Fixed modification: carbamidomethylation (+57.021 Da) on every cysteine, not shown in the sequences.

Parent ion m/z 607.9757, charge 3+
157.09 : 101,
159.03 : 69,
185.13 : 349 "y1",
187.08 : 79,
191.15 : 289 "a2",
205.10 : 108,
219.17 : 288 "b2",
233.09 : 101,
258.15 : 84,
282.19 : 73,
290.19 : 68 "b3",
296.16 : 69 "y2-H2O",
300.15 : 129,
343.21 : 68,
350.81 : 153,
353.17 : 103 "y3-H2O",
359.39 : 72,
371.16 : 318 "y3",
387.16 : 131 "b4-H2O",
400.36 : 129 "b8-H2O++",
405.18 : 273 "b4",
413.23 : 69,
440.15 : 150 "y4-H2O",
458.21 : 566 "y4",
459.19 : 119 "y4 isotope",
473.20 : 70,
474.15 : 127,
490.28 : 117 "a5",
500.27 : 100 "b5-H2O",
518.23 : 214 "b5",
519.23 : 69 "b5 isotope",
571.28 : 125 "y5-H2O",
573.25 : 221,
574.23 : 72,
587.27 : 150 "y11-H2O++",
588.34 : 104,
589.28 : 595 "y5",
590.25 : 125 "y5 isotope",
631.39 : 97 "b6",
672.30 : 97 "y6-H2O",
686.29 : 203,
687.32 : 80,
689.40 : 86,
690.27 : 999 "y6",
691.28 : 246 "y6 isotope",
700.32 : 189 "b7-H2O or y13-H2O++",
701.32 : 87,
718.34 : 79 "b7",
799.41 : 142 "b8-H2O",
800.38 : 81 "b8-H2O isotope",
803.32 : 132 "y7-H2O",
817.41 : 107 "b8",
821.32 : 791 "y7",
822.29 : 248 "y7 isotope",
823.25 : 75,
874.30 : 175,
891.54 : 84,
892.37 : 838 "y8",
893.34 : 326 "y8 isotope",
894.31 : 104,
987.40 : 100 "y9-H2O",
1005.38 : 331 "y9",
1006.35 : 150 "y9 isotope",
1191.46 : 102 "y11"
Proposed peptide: FAADIISVLAMTMSGER(+10)
How sure: 99%
Other candidates: none close
Mods: a heavy SILAC label on R17 | Chemical formula: C72[13C]6H130N16[15N]4O25S2 | Calculated mass: 1820.9040 Da | Precursor mass error: +0.7 ppm | Cleavages seen: 14 of 16 | Source protein: 26S proteasome non-ATPase regulatory subunit 2 (PSMD2, Q13200) | Protein positions: 121-137 | Organism: Homo sapiens | Observed mass: 1820.905 Da | Residues whose order the peaks leave open: F1-A2, G15-E16

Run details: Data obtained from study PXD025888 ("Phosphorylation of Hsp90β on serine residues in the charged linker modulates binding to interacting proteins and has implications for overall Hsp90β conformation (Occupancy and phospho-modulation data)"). Sample origin: Homo sapiens. Acquisition was done on Orbitrap Fusion. Fragment m/z values are accurate only to about 0.5.